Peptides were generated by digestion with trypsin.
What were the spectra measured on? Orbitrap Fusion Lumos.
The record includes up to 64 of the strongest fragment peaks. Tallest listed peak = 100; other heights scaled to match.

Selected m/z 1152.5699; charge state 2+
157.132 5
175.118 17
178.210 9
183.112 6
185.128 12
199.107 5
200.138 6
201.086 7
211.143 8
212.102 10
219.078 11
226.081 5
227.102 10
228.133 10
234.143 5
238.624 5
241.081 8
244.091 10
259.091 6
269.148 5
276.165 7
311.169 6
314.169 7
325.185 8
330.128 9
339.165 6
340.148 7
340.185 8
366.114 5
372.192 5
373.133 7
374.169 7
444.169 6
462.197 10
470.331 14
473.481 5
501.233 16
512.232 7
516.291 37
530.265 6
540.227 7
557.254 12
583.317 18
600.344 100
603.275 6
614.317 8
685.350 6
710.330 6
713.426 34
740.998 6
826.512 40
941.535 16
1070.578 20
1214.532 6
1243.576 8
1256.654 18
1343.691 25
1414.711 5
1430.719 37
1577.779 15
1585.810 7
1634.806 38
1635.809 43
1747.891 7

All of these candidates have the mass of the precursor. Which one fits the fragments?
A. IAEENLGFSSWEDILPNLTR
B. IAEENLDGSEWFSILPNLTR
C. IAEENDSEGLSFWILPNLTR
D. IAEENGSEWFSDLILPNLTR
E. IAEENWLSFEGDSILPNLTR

A, which is IAEENLGFSSWEDILPNLTR. Matches among the b and y ions: 16 for A, 10 for B, 9 for C, 9 for D and 9 for E.

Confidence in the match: 0.99
Fragment matches:
| m/z | ion |
|---|---|
| 157.132 | a2+ |
| 175.118 | y1+ |
| 185.128 | b2+ |
| 200.138 | internal NL-CO |
| 201.086 | internal AE |
| 211.143 | internal LP |
| 212.102 | internal PN |
| 226.081 | internal EN-H2O |
| 228.133 | internal NL |
| 241.081 | internal EE-H2O |
| 244.091 | internal EN |
| 259.091 | internal EE |
| 276.165 | y2+ |
| 314.169 | b3+ |
| 325.185 | internal LPN |
| 330.128 | internal AEE |
| 373.133 | internal EEN |
| 444.169 | internal AEEN |
| 540.227 | b5-NH3+ |
| 557.254 | b5+ |
| 583.317 | y5-NH3+ |
| 600.344 | y5+ |
| 710.330 | b7-NH3+ |
| 713.426 | y6+ |
| 826.512 | y7+ |
| 941.535 | y8+ |
| 1070.578 | y9+ |
| 1256.654 | y10+ |
| 1343.691 | y11+ |
| 1430.719 | y12+ |
| 1577.779 | y13+ |
| 1634.806 | y14+ |
| 1635.809 | y14+ M+1 |
| 1747.891 | y15+ |